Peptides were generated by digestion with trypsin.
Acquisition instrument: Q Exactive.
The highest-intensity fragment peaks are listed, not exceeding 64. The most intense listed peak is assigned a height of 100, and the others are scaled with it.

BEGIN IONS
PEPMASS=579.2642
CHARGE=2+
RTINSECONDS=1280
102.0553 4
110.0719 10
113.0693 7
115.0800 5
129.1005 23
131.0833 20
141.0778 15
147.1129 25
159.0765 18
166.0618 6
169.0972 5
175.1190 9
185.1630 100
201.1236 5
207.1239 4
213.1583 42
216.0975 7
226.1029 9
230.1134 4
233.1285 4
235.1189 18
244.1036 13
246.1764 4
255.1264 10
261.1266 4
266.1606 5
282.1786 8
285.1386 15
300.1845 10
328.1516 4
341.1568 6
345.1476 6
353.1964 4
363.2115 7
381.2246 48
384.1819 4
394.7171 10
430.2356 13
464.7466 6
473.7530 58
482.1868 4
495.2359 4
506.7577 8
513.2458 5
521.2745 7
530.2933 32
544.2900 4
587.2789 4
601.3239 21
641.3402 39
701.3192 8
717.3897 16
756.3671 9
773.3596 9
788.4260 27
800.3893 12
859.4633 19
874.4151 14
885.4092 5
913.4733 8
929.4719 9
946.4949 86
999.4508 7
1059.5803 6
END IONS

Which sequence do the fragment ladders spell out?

Charge 2+ and m/z 579.2642 put the neutral mass of the precursor at 1156.514 Da.

Here is the y series, read from the C-terminus and starting from water plus a proton (19.018):
y1 147.1129: +128.0951 = K
y3 381.2246: +234.1117 = a gap that may be A + Y, or F + S, or H + P (this step gives no order)
y4 544.2900: +163.0654 = Y
y5 641.3402: +97.0502 = P
y6 756.3671: +115.0269 = D
y7 885.4092: +129.0421 = E
y8 999.4508: +114.0416 = N
Final y -> MH+: 158.07 = a gap that may be A + S, or G + T (this step gives no order)

Result: {158.07}NEDPY{234.1117}K, incomplete where a mass is shown.

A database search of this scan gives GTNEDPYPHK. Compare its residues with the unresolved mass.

- GT: calculated 158.069, observed 158.07
- PH: calculated 234.112, observed 234.1117
Peptide mass: 1156.515 Da (calculated).

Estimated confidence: 0.99
Peak annotations: 102.0553 [E immonium], 110.0719 [H immonium], 129.1005 [y1-H2O], 131.0833 [a2], 147.1129 [y1], 159.0765 [b2], 266.1606 [y2-H2O], 363.2115 [y3-H2O], 381.2246 [y3], 544.2900 [y4], 641.3402 [y5], 756.3671 [y6], 885.4092 [y7], 999.4508 [y8]
Looks chimeric with: VLSAADKNNVK, 2+, precursor 579.83. Ions: 213.1583 [b2], 717.3897 [y6], 788.4260 [y7], 859.4633 [y8], 913.4733 [b9], 946.4949 [y9], 1059.5803 [y10]